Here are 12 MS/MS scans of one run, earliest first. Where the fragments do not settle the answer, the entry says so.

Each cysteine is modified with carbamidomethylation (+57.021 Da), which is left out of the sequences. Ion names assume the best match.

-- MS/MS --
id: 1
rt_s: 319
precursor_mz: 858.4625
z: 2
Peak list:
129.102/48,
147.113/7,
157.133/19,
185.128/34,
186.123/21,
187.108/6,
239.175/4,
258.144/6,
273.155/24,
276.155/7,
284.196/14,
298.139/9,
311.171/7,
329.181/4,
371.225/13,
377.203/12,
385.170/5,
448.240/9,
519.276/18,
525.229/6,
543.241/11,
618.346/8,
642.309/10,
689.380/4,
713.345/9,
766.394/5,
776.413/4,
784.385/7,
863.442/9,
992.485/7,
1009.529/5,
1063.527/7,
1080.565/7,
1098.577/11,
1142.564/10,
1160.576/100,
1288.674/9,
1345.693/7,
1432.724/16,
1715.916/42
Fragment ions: y1 at 147.11 | y2 at 276.16 | y3 at 377.20 | y4 at 448.24 | y5 at 519.28 | y6 at 618.35 | y7 at 689.38 | y8 at 776.41 | y9 at 863.44 | y10 at 992.49 | y11 at 1063.53 | y12 at 1160.58 | y13 at 1288.67 | y14 at 1345.69 | y15 at 1432.72 | y16++ at 766.39 | b2 at 185.13 | b3 at 284.20 | b4 at 371.23 | b12 at 1098.58 | y1-H2O at 129.10 | y2-H2O at 258.14 | y12-H2O at 1142.56 | b11-H2O at 1009.53 | b12-H2O at 1080.57 | a2 at 157.13 | precursor at 1715.92 | int(GK) at 186.12 | int(VS) at 187.11 | int(SGK) at 273.16 | int(PAE) at 298.14 | int(SAVA) at 329.18 | int(PAES) at 385.17 | int(PAESSA) at 543.24
Best candidate: ALVSGKPAESSAVAATEK - 99%
Calculated monoisotopic mass: 1714.9101 Da; Precursor mass error: +0.2 ppm; Stretches of unproven order: A1-L2

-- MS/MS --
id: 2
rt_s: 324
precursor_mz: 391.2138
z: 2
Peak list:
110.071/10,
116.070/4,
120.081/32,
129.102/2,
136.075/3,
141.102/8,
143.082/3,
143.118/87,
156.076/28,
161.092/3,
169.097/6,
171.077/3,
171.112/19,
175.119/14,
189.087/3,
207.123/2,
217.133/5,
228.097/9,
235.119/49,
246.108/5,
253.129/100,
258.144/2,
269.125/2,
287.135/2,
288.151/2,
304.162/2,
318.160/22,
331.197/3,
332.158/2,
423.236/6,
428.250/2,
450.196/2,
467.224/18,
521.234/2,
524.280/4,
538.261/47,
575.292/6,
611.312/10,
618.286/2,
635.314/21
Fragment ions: y1 at 175.12 | y3 at 423.24 | y4 at 524.28 | y5 at 611.31 | b2 at 171.11 | b3 at 258.14 | a2 at 143.12 | int(GST-H2O) at 228.10 | int(GST) at 246.11 | immonium F at 120.08
Best candidate: LGSTTFR - 85%
Calculated monoisotopic mass: 780.4130 Da; Precursor mass error: +0.1 ppm; Stretches of unproven order: L1-G2, T5-F6

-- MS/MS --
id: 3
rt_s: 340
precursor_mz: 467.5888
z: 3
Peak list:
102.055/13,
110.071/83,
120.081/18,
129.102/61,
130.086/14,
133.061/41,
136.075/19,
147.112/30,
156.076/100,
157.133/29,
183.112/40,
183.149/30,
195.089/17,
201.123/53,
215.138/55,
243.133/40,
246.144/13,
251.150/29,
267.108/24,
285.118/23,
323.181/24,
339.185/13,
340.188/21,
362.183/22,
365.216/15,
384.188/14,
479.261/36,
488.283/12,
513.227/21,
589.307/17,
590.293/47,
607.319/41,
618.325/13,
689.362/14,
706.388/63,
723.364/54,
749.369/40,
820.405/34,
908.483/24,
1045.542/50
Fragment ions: y1 at 147.11 | y3 at 365.22 | y3++ at 183.11 | b8 at 908.48 | y1-H2O at 129.10 | y1-NH3 at 130.09 | y2-NH3 at 201.12 | int(PHLTEK) at 706.39 | immonium E at 102.06 | immonium H at 110.07 | immonium F at 120.08
Best candidate: TTPHLTEKQFAK - 90%
Calculated monoisotopic mass: 1399.7460 Da; Precursor mass error: -1.0 ppm; Stretches of unproven order: T1-K8, F10-A11

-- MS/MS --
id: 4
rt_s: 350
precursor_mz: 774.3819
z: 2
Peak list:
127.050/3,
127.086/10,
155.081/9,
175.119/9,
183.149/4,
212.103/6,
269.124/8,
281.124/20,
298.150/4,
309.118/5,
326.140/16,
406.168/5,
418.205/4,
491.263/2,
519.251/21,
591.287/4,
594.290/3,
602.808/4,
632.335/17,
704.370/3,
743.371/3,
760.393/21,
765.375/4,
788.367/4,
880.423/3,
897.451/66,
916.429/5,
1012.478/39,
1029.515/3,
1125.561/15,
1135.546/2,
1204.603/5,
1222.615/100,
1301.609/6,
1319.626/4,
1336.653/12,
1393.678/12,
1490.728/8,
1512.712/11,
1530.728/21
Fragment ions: y1 at 175.12 | y3 at 418.21 | y4 at 519.25 | y5 at 632.34 | y6 at 760.39 | y7 at 897.45 | y8 at 1012.48 | y9 at 1125.56 | y10 at 1222.62 | y11 at 1336.65 | y12 at 1393.68 | y13 at 1490.73 | b2 at 155.08 | b3 at 212.10 | b8 at 788.37 | b9 at 916.43 | b10 at 1029.52 | y6-NH3 at 743.37 | y7-NH3 at 880.42 | y10-H2O at 1204.60 | y10-H2O++ at 602.81 | y11-NH3 at 1319.63 | b4-NH3 at 309.12 | b5-NH3 at 406.17 | a2 at 127.09 | precursor-H2O++ at 765.38 | int(PGN) at 269.12 | int(PLDHQ) at 591.29 | int(PGNPLD) at 594.29 | int(PLDHQI) at 704.37
Best candidate: GPGNPLDHQITNER - 99%
Calculated monoisotopic mass: 1546.7488 Da; Precursor mass error: +0.3 ppm; Stretches of unproven order: N12-E13

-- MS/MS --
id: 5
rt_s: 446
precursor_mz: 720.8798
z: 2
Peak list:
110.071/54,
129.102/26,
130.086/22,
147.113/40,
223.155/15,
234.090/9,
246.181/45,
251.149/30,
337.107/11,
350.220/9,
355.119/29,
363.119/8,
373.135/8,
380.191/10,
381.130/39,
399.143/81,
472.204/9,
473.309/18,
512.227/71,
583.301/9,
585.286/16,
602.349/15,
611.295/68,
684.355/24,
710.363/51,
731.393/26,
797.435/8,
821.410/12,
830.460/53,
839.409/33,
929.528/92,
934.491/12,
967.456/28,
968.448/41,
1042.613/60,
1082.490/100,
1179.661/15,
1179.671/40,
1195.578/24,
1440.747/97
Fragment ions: y1 at 147.11 | y2 at 246.18 | y4 at 473.31 | y5 at 602.35 | y6 at 731.39 | y7 at 830.46 | y8 at 929.53 | y9 at 1042.61 | y10 at 1179.67 | b3 at 399.14 | b4 at 512.23 | b5 at 611.30 | b6 at 710.36 | b7 at 839.41 | b8 at 968.45 | b9 at 1082.49 | b10 at 1195.58 | y1-H2O at 129.10 | y1-NH3 at 130.09 | b3-H2O at 381.13 | a2 at 234.09 | a5 at 583.30 | precursor at 1440.75 | int(HL-CO) at 223.16 | int(HL) at 251.15 | int(HLV) at 350.22 | int(EEN) at 373.14 | int(VEEN) at 472.20 | immonium H at 110.07
Best candidate: CTHLVVEENIVK - 99%
Calculated monoisotopic mass: 1439.7443 Da; Precursor mass error: +0.6 ppm; Stretches of unproven order: C1-T2

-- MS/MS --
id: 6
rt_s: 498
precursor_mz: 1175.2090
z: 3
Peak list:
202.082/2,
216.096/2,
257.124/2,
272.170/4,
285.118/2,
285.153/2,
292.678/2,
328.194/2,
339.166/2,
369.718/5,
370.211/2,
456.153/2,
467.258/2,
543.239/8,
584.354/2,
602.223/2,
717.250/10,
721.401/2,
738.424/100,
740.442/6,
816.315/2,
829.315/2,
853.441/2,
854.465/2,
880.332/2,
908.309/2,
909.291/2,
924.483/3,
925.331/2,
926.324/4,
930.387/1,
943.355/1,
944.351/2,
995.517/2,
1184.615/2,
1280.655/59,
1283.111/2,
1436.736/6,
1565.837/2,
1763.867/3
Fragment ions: y2 at 272.17 | y5 at 584.35 | y5++ at 292.68 | y7 at 738.42 | y7++ at 369.72 | y8 at 853.44 | y9 at 924.48 | y10 at 995.52 | y13 at 1280.66 | y15 at 1436.74 | b2 at 216.10 | y7-NH3 at 721.40 | b3-H2O at 285.12 | b8-NH3 at 829.32 | b9-NH3 at 943.36 | int(NS) at 202.08 | int(AQG) at 257.12 | int(QGV) at 285.15 | int(PGPS) at 339.17 | int(PGPSK) at 467.26 | int(PSTAAD) at 543.24 | int(PCSEQ) at 602.22 | int(PCSEQD) at 717.25 | b9-NH3 M+1 at 944.35
Best candidate: TNSNNNNSNPCSEQDVLAQGVPSTAADPGPSKPR - 90%
Calculated monoisotopic mass: 3522.6030 Da; Precursor mass error: +0.6 ppm; Stretches of unproven order: T1-N2, S3-Q19, G20-V21, P22-T24, P28-G29, P30-K32, P33-R34

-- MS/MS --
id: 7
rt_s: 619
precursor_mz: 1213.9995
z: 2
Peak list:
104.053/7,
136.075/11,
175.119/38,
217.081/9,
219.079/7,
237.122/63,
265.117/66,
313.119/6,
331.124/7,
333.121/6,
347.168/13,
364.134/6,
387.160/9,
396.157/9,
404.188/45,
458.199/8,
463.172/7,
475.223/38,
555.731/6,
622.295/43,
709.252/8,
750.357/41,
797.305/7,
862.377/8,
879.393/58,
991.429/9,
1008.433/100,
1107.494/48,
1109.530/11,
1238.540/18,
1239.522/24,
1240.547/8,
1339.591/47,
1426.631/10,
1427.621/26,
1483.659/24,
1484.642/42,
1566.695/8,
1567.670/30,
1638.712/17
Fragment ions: y1 at 175.12 | y3 at 347.17 | y4 at 404.19 | y5 at 475.22 | y6 at 622.30 | y7 at 750.36 | y8 at 879.39 | y9 at 1008.43 | y10 at 1107.49 | y11 at 1238.54 | y12 at 1339.59 | y13 at 1426.63 | y14 at 1483.66 | b2 at 265.12 | b3 at 396.16 | b7 at 797.31 | y4-NH3 at 387.16 | y5-NH3 at 458.20 | y8-NH3 at 862.38 | y9-NH3 at 991.43 | b6-NH3 at 709.25 | a2 at 237.12 | int(SE) at 217.08 | int(MS) at 219.08 | int(SEN) at 331.12 | int(NAM[+15.9949]) at 333.12 | immonium M at 104.05 | immonium Y at 136.08
Best candidate: TYMSENAM[+15.9949]GSTMVEEQFAGGDR - 99%
Calculated monoisotopic mass: 2425.9825 Da; Precursor mass error: +0.8 ppm; Stretches of unproven order: T1-Y2, S4-A7, G20-D21

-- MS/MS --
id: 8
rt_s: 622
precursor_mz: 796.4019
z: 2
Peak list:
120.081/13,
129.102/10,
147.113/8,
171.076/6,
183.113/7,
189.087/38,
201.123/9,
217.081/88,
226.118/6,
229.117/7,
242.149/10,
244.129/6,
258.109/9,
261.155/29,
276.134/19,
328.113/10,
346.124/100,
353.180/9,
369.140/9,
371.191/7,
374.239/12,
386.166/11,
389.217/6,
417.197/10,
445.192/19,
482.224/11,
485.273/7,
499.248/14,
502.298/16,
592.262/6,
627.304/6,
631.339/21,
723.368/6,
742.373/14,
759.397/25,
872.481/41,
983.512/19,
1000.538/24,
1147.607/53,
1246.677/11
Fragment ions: y1 at 147.11 | y2 at 261.16 | y3 at 374.24 | y4 at 502.30 | y5 at 631.34 | y6 at 759.40 | y7 at 872.48 | y8 at 1000.54 | y9 at 1147.61 | y10 at 1246.68 | b2 at 217.08 | b3 at 346.12 | b4 at 445.19 | b5 at 592.26 | y1-H2O at 129.10 | y2-NH3 at 244.13 | y4-NH3 at 485.27 | y6-NH3 at 742.37 | y8-NH3 at 983.51 | b3-H2O at 328.11 | a2 at 189.09 | a4 at 417.20 | int(EV-CO) at 201.12 | int(EV) at 229.12 | int(QL) at 242.15 | int(QE) at 258.11 | int(FQ) at 276.13 | int(LQE-H2O) at 353.18 | int(LQE) at 371.19 | int(QEQ) at 386.17 | int(FQL) at 389.22 | int(QLQE) at 499.25 | immonium F at 120.08
Best candidate: SEEVFQLQEQINK - 99%
Calculated monoisotopic mass: 1590.7890 Da; Precursor mass error: +0.2 ppm; Stretches of unproven order: S1-E2

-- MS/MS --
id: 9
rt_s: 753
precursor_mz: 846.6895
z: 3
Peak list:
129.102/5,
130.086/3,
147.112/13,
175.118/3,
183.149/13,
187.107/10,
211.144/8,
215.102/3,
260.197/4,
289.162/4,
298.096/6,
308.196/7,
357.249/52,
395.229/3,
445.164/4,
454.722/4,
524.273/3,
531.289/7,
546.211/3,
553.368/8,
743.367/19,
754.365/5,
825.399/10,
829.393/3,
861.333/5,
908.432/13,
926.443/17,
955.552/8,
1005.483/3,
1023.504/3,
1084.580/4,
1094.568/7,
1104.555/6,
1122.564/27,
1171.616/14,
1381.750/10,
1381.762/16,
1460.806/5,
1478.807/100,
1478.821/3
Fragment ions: y1 at 175.12 | y2 at 289.16 | y4 at 531.29 | y6 at 743.37 | b2 at 298.10 | b3 at 445.16 | b4 at 546.21 | b6 at 861.33
Best candidate: CHFTWELSIDDDEM[+15.9949]PDLENR - 90%
Calculated monoisotopic mass: 2537.0475 Da; Precursor mass error: -0.3 ppm; Stretches of unproven order: C1-H2, W5-E6, L7-M14, P15-D16, L17-E18

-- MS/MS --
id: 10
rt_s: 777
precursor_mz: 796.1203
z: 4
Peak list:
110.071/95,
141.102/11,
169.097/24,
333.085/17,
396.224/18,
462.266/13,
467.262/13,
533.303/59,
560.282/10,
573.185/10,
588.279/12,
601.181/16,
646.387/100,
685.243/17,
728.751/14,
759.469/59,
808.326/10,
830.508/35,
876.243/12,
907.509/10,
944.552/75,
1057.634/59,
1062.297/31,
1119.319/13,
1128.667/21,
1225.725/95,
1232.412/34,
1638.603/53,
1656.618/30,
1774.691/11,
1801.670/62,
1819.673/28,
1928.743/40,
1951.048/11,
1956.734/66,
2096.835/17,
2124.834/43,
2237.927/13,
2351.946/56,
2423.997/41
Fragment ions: y4 at 462.27 | y5 at 533.30 | y6 at 646.39 | y7 at 759.47 | y8 at 830.51 | y9 at 944.55 | y10 at 1057.63 | y11 at 1128.67 | y12 at 1225.73 | b3 at 333.09 | b5 at 601.18 | b7 at 876.24 | b9 at 1062.30 | b10 at 1119.32 | b11 at 1232.41 | b12++ at 685.24 | b13++ at 728.75 | b15 at 1656.62 | b16 at 1819.67 | b17 at 1956.73 | b19 at 2124.83 | b20 at 2237.93 | b21 at 2351.95 | b22+++ at 808.33 | b15-H2O at 1638.60 | b16-H2O at 1801.67 | a17 at 1928.74 | a19 at 2096.84 | int(PA-CO) at 141.10 | int(PA) at 169.10 | int(PALN) at 396.22 | int(PALNA) at 467.26 | immonium H at 110.07
Best candidate: DGCMHCDADGLHSLSYHPALNAILAVTSR - 99%
Calculated monoisotopic mass: 3180.4539 Da; Precursor mass error: -0.6 ppm; Stretches of unproven order: D1-C3, M4-H5, C6-D7, A8-D9, L14-S15, V26-R29

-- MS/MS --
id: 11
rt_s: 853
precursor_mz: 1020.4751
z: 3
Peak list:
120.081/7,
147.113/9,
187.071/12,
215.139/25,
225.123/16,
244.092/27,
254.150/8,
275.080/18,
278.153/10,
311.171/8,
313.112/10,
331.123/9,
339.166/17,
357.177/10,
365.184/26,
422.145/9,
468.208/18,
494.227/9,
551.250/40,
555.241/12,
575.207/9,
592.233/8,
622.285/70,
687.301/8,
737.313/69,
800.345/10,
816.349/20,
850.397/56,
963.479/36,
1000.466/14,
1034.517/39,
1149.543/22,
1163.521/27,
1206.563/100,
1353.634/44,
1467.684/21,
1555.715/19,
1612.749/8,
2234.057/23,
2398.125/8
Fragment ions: y6 at 800.35 | y8 at 1000.47 | y9 at 1163.52 | y20 at 2234.06 | b2 at 275.08 | b3 at 422.15 | immonium F at 120.08
Best candidate: NCFQLYPVGGPSQFSTIYSLNMEHNR - 60%

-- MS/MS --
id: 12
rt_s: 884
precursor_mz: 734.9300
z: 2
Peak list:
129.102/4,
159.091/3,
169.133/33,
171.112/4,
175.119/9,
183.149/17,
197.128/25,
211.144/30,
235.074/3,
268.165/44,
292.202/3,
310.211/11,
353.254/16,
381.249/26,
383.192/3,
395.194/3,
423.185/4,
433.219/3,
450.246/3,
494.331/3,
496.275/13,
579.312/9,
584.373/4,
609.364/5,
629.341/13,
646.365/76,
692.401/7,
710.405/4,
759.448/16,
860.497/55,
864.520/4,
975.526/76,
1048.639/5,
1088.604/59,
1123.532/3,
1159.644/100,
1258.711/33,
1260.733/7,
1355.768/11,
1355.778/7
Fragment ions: y1 at 175.12 | y3 at 450.25 | y5 at 646.37 | y6 at 759.45 | y7 at 860.50 | y8 at 975.53 | y9 at 1088.60 | y10 at 1159.64 | y11 at 1258.71 | y12 at 1355.77 | b2 at 211.14 | b3 at 310.21 | b4 at 381.25 | b5 at 494.33 | b6 at 609.36 | b7 at 710.41 | y3-NH3 at 433.22 | y5-NH3 at 629.34 | b3-H2O at 292.20 | b7-H2O at 692.40 | a2 at 183.15 | a4 at 353.25 | int(PV-CO) at 169.13 | int(VA) at 171.11 | int(PV) at 197.13 | int(PVA) at 268.17 | int(PVALD) at 496.28
Best candidate: IPVALDTIPVFQR - 99%
Calculated monoisotopic mass: 1467.8449 Da; Precursor mass error: +0.3 ppm; Stretches of unproven order: P9-V10, F11-Q12

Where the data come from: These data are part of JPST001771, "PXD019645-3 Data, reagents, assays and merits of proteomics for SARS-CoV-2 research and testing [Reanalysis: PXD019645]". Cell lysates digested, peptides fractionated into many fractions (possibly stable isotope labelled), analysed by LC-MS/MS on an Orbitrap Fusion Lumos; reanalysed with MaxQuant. Conditions of this sample: material: cells. The digesting enzyme was trypsin. Run on Orbitrap Fusion Lumos.